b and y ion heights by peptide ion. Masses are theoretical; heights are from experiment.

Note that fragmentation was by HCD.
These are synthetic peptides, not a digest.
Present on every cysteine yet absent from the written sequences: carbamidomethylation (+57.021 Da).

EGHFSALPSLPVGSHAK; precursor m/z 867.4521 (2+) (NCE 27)
324.130 227 b3
355.209 33 y3
471.199 130 b4
499.262 50 y5
558.231 61 b5
598.331 10 y6
629.268 200 b6
695.383 239 y7
742.352 435 b7
758.881 53 b15++
774.420 163 y15++
794.399 46 b16++
802.931 14 y16++
808.468 15 y8
839.405 14 b8
895.500 39 y9
992.552 999 y10
1039.521 45 b10
1105.636 181 y11
1176.674 109 y12
1263.706 244 y13
1410.774 127 y14

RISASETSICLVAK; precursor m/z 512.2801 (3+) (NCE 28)
147.113 325 y1
159.113 23 y3++
218.150 236 y2
258.150 24 b5++
270.192 22 b2
295.670 63 y5++
317.218 117 y3
322.672 42 b6++
352.212 127 y6++
373.196 159 b7++
395.728 58 y7++
428.262 291 b4
430.302 141 y4
446.252 111 y8++
473.254 39 b9++
515.294 347 b5
553.269 30 b10++
590.333 986 y5
609.811 51 b11++
644.336 999 b6
659.345 90 b12++
703.417 592 y6
745.384 367 b7
790.449 670 y7
832.416 259 b8
891.497 247 y8
945.500 64 b9
1105.531 35 b10
1218.615 29 b11

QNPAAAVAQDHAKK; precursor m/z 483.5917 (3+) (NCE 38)
147.113 371 y1
243.109 279 b2
275.208 250 y2
340.162 32 b3
346.245 190 y3
363.698 24 y6++
399.217 194 y7++
448.751 196 y8++
483.304 482 y4
484.270 130 y9++
519.788 167 y10++
553.273 69 b6
555.307 159 y11++
598.331 317 y5
603.833 109 y12++
652.341 113 b7
726.389 286 y6
797.426 999 y7
896.495 347 y8
967.532 269 y9
1038.569 272 y10
1109.606 155 y11

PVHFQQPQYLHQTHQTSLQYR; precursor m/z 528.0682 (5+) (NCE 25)
175.119 24 y1
290.166 17 y4++
305.161 101 b5++
334.187 93 b3
338.182 41 y2
369.190 208 b6++
466.241 99 y3
481.256 25 b4
481.746 41 b8++
567.289 78 y9++
579.325 82 y4
609.314 115 b5
631.318 37 y10++
633.987 999 y15+++
666.357 153 y5
686.670 26 b17+++
699.847 146 y11++
737.373 73 b6
767.405 137 y6
837.921 107 y13++